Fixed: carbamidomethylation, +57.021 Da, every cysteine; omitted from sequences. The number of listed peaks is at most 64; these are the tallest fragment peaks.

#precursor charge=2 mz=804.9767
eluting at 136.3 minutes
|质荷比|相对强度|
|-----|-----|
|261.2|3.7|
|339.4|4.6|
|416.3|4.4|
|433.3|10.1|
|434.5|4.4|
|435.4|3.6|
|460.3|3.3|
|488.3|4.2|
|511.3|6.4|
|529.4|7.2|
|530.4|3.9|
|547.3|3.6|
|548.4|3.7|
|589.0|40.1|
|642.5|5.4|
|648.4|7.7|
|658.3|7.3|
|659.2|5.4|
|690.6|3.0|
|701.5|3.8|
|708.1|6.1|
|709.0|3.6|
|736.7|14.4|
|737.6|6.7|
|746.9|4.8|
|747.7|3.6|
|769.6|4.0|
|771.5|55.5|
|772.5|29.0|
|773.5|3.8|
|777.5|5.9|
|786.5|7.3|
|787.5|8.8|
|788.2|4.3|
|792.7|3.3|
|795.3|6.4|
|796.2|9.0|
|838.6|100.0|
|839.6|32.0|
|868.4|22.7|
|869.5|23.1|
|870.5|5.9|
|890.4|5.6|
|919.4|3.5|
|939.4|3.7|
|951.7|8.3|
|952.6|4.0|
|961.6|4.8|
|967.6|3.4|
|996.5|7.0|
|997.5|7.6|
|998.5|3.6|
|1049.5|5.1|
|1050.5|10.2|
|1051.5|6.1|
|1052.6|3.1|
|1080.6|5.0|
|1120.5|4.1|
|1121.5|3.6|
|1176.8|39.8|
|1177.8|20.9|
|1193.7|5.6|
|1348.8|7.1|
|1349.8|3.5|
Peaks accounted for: b_2 = 261.2; y_3 = 416.3; b_4 = 433.3; y_4-H2O = 511.3; y_4 = 529.4; y_10^2 = 589.0; y_5 = 642.5; b_6 = 658.3; b_7 = 771.5; b_7+i = 772.5; p-H2O^2 = 796.2; y_7 = 838.6; y_7+i = 839.6; b_8 = 868.4; y_8 = 951.7; y_8+i = 952.6; b_9 = 967.6; b_10 = 1080.6; y_10 = 1176.8; y_10+i = 1177.8; b_11 = 1193.7; y_12 = 1348.8; y_12+i = 1349.8
Interpretation: FLGDPQIPVLLIQR, probability 0.99
Chemical formula: C76H125N19O19 | Theoretical neutral mass: 1607.9399 Da | Matched intensity: 65% | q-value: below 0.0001 | Neutral mass: 1607.939 Da | Order not fixed by the main ion series: F1-L2, G3-D4, P5-Q6, I12-R14

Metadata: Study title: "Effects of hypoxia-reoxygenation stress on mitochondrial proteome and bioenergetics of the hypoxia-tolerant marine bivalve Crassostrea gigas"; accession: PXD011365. Sample origin: Magallana gigas. Recorded for this sample: material: gill mitochondria; extract: phosphoprotein-enriched mitochondrial proteins. Peptides were generated by digestion with trypsin. The data were collected using CID fragmentation. Fragment masses are of low resolution, good to about 0.5 m/z.